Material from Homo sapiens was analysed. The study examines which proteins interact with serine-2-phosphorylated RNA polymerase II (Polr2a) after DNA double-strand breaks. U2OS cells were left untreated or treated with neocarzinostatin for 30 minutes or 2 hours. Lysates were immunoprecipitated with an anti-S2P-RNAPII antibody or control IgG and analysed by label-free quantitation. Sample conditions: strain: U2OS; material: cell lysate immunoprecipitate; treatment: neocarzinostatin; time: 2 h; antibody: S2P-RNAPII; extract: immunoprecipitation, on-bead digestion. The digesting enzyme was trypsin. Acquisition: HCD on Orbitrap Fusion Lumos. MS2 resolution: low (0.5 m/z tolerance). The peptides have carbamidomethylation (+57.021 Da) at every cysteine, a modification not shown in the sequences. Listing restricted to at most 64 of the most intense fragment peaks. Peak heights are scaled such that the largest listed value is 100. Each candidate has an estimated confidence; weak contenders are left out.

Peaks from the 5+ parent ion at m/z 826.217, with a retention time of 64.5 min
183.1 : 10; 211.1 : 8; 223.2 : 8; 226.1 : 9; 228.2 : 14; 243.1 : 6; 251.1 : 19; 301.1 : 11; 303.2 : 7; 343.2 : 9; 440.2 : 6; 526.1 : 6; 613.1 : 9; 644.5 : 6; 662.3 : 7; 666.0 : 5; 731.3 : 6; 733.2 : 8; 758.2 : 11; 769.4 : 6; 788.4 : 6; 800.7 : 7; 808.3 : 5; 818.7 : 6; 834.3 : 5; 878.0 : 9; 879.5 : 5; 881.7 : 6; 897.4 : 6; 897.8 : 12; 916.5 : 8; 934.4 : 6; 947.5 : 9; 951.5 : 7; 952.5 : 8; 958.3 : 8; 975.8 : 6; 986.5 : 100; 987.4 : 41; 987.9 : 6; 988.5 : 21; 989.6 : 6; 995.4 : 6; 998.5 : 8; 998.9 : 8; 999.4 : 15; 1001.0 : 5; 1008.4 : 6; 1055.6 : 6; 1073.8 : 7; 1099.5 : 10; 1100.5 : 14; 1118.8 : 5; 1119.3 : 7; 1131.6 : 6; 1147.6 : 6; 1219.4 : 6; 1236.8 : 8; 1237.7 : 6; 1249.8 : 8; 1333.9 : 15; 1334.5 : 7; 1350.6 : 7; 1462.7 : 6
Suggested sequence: LNDAQAPKADNKFNKEQQNAFYEILHLPNLTEEQR (90%)
Elemental formula: C181H280N52O59 | Theoretical neutral mass: 4126.0508 Da | Share of listed intensity explained: 36% | Species: Staphylococcus aureus
Annotation: [(211.1, "b2-NH3"), (228.2, "b2"), (303.2, "y2"), (343.2, "b3"), (613.1, "b6"), (662.3, "y5"), (878.0, "y14(2+)"), (951.5, "y15(2+)"), (986.5, "y8"), (987.4, "y8 13C"), (1099.5, "y9"), (1462.7, "y12")]